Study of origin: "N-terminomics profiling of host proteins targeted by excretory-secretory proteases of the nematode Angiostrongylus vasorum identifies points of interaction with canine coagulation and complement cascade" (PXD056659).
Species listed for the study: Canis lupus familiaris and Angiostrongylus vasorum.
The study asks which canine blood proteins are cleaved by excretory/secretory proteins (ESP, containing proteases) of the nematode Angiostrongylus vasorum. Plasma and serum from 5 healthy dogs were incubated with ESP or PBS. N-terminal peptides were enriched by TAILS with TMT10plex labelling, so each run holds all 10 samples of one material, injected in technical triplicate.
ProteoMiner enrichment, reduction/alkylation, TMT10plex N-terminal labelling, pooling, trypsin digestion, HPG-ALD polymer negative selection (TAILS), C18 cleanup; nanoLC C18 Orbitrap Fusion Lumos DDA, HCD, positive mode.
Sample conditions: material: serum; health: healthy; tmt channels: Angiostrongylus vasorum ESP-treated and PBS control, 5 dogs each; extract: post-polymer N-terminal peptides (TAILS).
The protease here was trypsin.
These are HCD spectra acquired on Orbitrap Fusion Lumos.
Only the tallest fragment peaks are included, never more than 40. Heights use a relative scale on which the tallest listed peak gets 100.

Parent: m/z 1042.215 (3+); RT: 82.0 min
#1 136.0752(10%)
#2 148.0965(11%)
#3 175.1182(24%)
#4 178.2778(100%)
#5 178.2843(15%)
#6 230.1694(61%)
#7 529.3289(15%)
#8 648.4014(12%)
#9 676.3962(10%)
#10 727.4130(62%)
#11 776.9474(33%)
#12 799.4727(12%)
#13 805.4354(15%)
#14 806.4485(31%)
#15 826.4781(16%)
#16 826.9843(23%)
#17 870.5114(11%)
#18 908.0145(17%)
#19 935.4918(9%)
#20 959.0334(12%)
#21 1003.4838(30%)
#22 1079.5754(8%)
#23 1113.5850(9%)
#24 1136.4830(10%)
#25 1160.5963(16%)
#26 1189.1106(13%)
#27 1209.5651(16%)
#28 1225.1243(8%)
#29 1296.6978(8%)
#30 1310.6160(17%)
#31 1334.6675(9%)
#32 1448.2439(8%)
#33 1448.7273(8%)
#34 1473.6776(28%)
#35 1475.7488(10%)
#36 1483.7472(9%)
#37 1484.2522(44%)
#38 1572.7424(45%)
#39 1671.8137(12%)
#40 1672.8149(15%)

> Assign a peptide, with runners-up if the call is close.
GNK[TMT6plex]FEYGAK[TMT6plex]VVYTC[Carbamidomethyl]NEGYQLIGR
How sure: firm, 99%

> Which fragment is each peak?
- 175.1182: y1+
- 806.4485: y7+
- 935.4918: y8+
- 1209.5651: y10+
- 1310.6160: y11+
- 1473.6776: y12+
- 1572.7424: y13+
- 1671.8137: y14+
- 1160.5963: y18++
- 1225.1243: y19++
- 529.3289: b3+
- 676.3962: b4+
- 805.4354: b5+
- 727.4130: b9++
- 776.9474: b10++
- 826.4781: b11++
- 908.0145: b12++
- 1475.7488: b22++
- 648.4014: a4+
- 136.0752: immonium Y
- 230.1694: intact tag
- 826.9843: b11++ isotope
- 1672.8149: y14+ isotope